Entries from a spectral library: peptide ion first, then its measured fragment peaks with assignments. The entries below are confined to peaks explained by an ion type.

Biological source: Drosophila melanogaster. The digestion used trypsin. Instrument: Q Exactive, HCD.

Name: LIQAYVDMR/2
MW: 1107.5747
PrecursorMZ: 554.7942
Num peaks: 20
101.0713 36 Q immonium
136.0756 37 Y immonium
158.0922 6 y1-17
175.1187 27 y1
199.1804 77 a2
227.1753 16 b2
289.1326 6 y2-17
306.1590 100 y2
355.2336 6 b3
363.1641 5 internal QAY
404.1596 5 y3-17
421.1863 15 y3
432.7047 13 y7-18^2
520.2554 10 y4
683.3181 20 y5
754.3551 38 y6
864.3979 9 y7-18
865.3889 18 y7-17
882.4127 45 y7
995.4996 4 y8
Confidence: 99%